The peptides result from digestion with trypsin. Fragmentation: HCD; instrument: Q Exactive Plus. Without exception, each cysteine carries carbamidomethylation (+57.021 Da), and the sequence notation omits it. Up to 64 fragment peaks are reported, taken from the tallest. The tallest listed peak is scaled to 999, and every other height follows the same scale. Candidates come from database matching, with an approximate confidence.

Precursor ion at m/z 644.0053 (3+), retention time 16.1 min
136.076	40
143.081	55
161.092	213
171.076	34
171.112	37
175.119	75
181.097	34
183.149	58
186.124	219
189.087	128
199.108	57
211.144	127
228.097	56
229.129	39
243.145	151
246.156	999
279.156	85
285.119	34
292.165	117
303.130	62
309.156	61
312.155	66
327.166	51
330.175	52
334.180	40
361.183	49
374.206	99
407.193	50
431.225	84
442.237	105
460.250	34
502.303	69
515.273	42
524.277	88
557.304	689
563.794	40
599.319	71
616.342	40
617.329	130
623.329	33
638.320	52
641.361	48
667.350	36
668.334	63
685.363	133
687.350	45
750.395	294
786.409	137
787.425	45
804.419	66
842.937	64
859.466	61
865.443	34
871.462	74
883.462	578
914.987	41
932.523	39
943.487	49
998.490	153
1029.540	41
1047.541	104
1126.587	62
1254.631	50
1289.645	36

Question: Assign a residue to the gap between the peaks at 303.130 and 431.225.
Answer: With a residue mass of 128.095, lysine (K) matches the gap of 128.095.

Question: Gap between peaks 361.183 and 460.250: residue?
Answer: The distance between the peaks is 99.067, which fits the residue mass of valine (V), 99.068.

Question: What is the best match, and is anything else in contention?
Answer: TSGGKPLYKDPTQPVDAR (prob. 99%)

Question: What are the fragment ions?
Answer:
  175.119 y1 +R
  246.156 y2 +A
  361.183 y3 +D
  181.097 y3^2
  460.250 y4 +V
  557.304 y5 +P
  279.156 y5^2
  685.363 y6 +Q
  786.409 y7 +T
  883.462 y8 +P
  442.237 y8^2
  998.490 y9 +D
  1126.587 y10 +K
  563.794 y10^2
  1289.645 y11 +Y
  750.395 y13^2 +PL
  871.462 y16^2 +GGK
  914.987 y17^2 +S
  189.087 b2 +TS
  303.130 b4 +GG
  431.225 b5 +K
  641.361 b7 +PL
  804.419 b8 +Y
  932.523 b9 +K
  1047.541 b10 +D
  524.277 b10^2
  623.329 b12^2 +PT
  687.350 b13^2 +Q
  842.937 b16^2 +PVD
  229.129 y2-NH3
  667.350 y6-H2O
  668.334 y6-NH3
  334.180 y6-H2O^2
  865.443 y8-H2O
  171.076 b2-H2O
  228.097 b3-H2O
  285.119 b4-H2O
  1029.540 b10-H2O
  515.273 b10-H2O^2
  161.092 a2
  171.112 internal-PT-CO
  183.149 internal-PL-CO
  186.124 internal-GK
  199.108 internal-PT
  211.144 internal-PL
  243.145 internal-GGK
  292.165 internal-YK
  309.156 internal-PTQ-H2O
  312.155 internal-PVD
  327.166 internal-PTQ
  330.175 internal-SGGK
  374.206 internal-PLY
  407.193 internal-YKD
  502.303 internal-KPLY
  617.329 internal-PLYKD
  136.076 Y immonium